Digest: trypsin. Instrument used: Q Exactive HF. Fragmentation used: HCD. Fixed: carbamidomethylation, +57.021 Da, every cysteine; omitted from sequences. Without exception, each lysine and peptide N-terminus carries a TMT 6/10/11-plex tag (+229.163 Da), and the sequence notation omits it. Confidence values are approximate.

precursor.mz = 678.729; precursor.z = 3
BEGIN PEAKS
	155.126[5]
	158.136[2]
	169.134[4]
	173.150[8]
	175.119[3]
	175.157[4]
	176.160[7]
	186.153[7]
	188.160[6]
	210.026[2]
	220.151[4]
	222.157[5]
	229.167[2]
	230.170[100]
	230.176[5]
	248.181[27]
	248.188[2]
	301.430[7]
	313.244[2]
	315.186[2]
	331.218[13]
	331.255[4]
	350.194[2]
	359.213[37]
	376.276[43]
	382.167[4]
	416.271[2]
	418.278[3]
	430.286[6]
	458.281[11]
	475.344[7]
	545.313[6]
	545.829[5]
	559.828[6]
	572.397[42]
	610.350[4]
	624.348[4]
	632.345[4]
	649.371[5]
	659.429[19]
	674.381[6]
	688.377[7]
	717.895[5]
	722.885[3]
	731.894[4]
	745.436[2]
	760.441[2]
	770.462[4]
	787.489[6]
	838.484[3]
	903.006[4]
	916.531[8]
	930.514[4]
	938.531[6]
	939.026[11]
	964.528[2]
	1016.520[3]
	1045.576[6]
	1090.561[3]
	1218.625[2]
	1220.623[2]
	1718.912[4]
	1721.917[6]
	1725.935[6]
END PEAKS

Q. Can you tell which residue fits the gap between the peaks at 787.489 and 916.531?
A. Taking the difference yields 129.042, in agreement with glutamate (E), residue mass 129.043.

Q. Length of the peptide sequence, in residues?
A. Its length is 12 residues.

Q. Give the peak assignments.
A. y1 (376.276) | y2 (475.344) | y3 (572.397) | y4 (659.429) | y5 (787.489) | y6 (916.531) | y7 (1045.576) | y9(2+) (745.436) | y11(2+) (838.484) | b1 (359.213) | b2 (458.281) | b3 (545.313) | b4 (632.345) | b6(2+) (559.828) | b7(2+) (624.348) | b8(2+) (688.377) | b9(2+) (731.894) | y5-NH3 (770.462) | b9-H2O(2+) (722.885) | a1 (331.218) | a2 (430.286) | cleaved tag (230.170)

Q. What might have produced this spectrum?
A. EVSSKEEQSPVK
Conf.: 99%
Close rivals: n/a